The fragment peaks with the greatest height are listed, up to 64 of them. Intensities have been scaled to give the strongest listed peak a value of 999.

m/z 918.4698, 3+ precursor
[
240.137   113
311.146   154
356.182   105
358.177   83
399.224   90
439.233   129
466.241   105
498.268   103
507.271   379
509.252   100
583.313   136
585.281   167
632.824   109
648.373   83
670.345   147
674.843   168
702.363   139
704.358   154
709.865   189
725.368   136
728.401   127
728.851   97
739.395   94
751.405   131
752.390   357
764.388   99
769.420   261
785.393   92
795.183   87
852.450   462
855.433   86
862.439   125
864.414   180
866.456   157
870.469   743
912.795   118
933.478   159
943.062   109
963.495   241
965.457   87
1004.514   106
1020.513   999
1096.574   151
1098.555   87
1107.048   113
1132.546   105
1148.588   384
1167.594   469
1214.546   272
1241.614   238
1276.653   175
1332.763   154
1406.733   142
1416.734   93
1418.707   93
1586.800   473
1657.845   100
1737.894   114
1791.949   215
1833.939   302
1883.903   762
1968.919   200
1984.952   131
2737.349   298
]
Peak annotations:
* 862.439 = y8
* 963.495 = y9 +T
* 1020.513 = y10 +G
* 1148.588 = y11 +Q
* 1276.653 = y12 +Q
* 1418.707 = y14 +AA
* 709.865 = y14 2+
* 1586.800 = y16 +PA
* 1657.845 = y17 +A
* 1883.903 = y19 +PE
* 1984.952 = y20 +T
* 670.345 = b7
* 769.420 = b8 +V
* 870.469 = b9 +T
* 1096.574 = b11 +PE
* 1167.594 = b12 +A
* 1406.733 = b15 +PAA
* 785.393 = y16-NH3 2+
* 933.478 = y19-H2O 2+
* 751.405 = b8-H2O
* 752.390 = b8-NH3
* 852.450 = b9-H2O
* 912.795 = prec-NH3 3+
* 439.233 = internal PAAAQ
Proposed sequence: QGVASVQVTPEAPAAAQQGTESSAVLEK
Posterior probability: 90%
Elemental formula: C116H193N33O44 | Error: -0.1 ppm | Share of listed intensity explained: 55% | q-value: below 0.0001 | Source protein: Transforming acidic coiled-coil-containing protein 2 (TACC2, O95359) | Residues: 241-268 | Species: Homo sapiens | Precursor neutral mass: 2752.388 Da

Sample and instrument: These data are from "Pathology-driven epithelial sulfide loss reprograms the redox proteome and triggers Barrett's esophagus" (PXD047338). The sample was sourced from Homo sapiens. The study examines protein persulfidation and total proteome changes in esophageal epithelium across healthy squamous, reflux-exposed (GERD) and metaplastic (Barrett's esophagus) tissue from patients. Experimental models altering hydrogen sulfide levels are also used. Recorded for this sample: material: esophageal biopsy. The proteins underwent trypsin digestion. MS/MS acquired on timsTOF Pro 2.